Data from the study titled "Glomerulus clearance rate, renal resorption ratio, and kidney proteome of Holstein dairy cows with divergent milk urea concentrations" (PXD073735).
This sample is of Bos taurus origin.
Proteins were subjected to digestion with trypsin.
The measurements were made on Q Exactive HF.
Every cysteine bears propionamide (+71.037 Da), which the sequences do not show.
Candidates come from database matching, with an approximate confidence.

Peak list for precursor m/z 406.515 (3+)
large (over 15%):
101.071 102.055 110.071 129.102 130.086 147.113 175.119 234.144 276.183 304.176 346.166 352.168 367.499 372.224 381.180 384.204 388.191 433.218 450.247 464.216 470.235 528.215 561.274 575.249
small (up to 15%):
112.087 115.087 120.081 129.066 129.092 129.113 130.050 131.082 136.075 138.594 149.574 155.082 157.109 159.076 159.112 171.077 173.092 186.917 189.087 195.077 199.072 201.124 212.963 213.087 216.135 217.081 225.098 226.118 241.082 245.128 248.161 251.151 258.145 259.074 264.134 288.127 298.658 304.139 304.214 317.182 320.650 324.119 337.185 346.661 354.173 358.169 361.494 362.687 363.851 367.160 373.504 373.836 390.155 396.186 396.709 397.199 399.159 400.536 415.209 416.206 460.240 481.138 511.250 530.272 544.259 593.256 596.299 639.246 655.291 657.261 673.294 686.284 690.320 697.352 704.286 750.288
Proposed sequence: RFEQEM[+15.9949]M[+15.9949]SK (prob. 99%)
PTMs: oxidation on M6 and oxidation on M7
Elemental formula: C49H80N14O18S2
Intensity explained: 46%
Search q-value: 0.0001
Species: Bos taurus
Residues the ladder does not order: R1-F2
Assigned peaks: 304.176 b2; 102.055 imm E; 433.218 b3; 129.102 y1-H2O; 147.113 y1; 561.274 b4; 464.216 y4-CH4SO; 528.215 y4; 101.071 imm Q; 381.180 y3; 276.183 a2; 234.144 y2; 130.086 y1-NH3; 415.209 b3-H2O; 216.135 y2-H2O; 593.256 y5-CH4SO; 317.182 y3-CH4SO; 657.261 y5; 112.087 imm R-NH3; 639.246 y5-H2O; 690.320 b5; 120.081 imm F; 129.113 a1; 673.294 b5-NH3